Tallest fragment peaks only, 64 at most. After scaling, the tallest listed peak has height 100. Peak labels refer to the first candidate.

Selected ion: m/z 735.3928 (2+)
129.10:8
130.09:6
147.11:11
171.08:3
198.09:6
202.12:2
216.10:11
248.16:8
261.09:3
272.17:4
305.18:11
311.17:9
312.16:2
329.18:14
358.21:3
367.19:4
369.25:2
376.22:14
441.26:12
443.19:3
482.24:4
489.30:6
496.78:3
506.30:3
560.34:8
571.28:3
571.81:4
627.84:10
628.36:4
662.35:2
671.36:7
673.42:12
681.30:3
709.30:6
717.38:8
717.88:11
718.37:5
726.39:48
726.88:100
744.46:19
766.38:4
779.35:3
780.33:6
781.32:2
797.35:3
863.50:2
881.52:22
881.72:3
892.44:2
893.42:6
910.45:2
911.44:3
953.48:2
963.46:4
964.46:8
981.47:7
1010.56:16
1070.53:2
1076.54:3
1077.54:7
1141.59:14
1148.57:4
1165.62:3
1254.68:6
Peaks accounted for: y1-H2O = 129.10, y1-NH3 = 130.09, y1 = 147.11, b2-H2O = 198.09, b2 = 216.10, y2 = 248.16, ME internal = 261.09, y3 = 305.18, b3-H2O = 311.17, b3-NH3 = 312.16, b3 = 329.18, y4-H2O = 358.21, y4 = 376.22, y9 2+ = 441.26, b4-NH3 = 443.19, b9-H2O 2+ = 482.24, y5 = 489.30, y10-H2O 2+ = 496.78, y6 = 560.34, y12 2+ = 627.84, y13 2+ = 671.36, y7 = 673.42, b6-NH3 = 709.30, precursor-H2O 2+ = 726.39, precursor-NH3 2+ = 726.88, y8 = 744.46, b7-H2O = 779.35, b7-NH3 = 780.33, b7 = 797.35, y9-H2O = 863.50, y9 = 881.52, b8-H2O = 892.44, b8-NH3 = 893.42, b8 = 910.45, a9 = 953.48, b9-H2O = 963.46, b9-NH3 = 964.46, b9 = 981.47, y10 = 1010.56, b10-H2O = 1076.54, b10-NH3 = 1077.54, y11 = 1141.59, b11-NH3 = 1148.57, y12 = 1254.68
Hits:
1. QSLMEHALAIAGTK (prob. 0.99)
Modifications: none
Formula: C63H108N18O20S
Calculated monoisotopic mass: 1468.7708 Da
Precursor error: +0.2 ppm
Share of listed intensity explained: 86%
Backbone bonds with an ion: 13 of 13
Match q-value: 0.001
Precursor neutral mass: 1468.771 Da

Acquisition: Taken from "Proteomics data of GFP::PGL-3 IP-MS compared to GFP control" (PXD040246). Sample organism: Caenorhabditis elegans. The sample: material: embryos; treatment: heat stress (26 °C); extract: GFP-Trap immunoprecipitation. Protease used: trypsin. The fragmentation method was HCD, and the measurements were made on Orbitrap Exploris 480.